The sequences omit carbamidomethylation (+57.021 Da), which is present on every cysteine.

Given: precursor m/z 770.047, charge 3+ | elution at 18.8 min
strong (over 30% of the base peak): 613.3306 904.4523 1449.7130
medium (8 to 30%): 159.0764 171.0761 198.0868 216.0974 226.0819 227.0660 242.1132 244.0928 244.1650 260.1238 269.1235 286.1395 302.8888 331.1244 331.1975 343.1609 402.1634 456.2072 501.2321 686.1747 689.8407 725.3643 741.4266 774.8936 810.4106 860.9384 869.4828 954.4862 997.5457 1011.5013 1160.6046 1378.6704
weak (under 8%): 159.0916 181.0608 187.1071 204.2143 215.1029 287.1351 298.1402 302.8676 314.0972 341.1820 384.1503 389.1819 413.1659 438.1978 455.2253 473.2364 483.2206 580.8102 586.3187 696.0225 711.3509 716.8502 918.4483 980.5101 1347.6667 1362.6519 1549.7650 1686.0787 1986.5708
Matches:
1. ASQDVSTAVAW(diox)YQQKPGQSPK - fairly high, 90%
Modified residues: dioxidation on W11 | Bond coverage: 16 of 20 | Protein: Immunoglobulin kappa chain variable 6-25 (Igkv6-25, A0A140T8N7) | Species: Mus musculus | Neutral mass: 2307.119 Da | Residues the ladder does not order: A1-S2, P16-Q18, P20-K21
Fragment assignments: 244.17 (y_2 +PK), 331.20 (y_3 +S), 613.33 (y_6 +PGQ), 741.43 (y_7 +K), 869.48 (y_8 +Q), 997.55 (y_9 +Q), 1160.60 (y_10 +Y), 580.81 (y_10^2+), 1378.67 (y_11 +W(diox)), 689.84 (y_11^2+), 1449.71 (y_12 +A), 725.36 (y_12^2+), 774.89 (y_13^2+ +V), 810.41 (y_14^2+ +A), 860.94 (y_15^2+ +T), 904.45 (y_16^2+ +S), 1011.50 (y_18^2+ +DV), 159.08 (b_2 +AS), 287.14 (b_3 +Q), 402.16 (b_4 +D), 501.23 (b_5 +V), 980.51 (y_9-NH3), 716.85 (y_12-NH3^2+), 269.12 (b_3-H2O), 384.15 (b_4-H2O), 483.22 (b_5-H2O), 473.24 (a_5), 187.11 (int(VS)), 198.09 (int(SQ-H2O)), 215.10 (int(DV)), 216.10 (int(SQ)), 242.11 (int(STA-H2O)), 244.09 (int(QD)), 260.12 (int(STA)), 331.12 (int(SQD)), 343.16 (int(QDV)), 389.18 (int(VAW(diox))), 159.09 (Imm-W)

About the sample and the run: Species sampled: Mus musculus. Digested with trypsin. Instrument used: Q Exactive. Fragmentation used: HCD.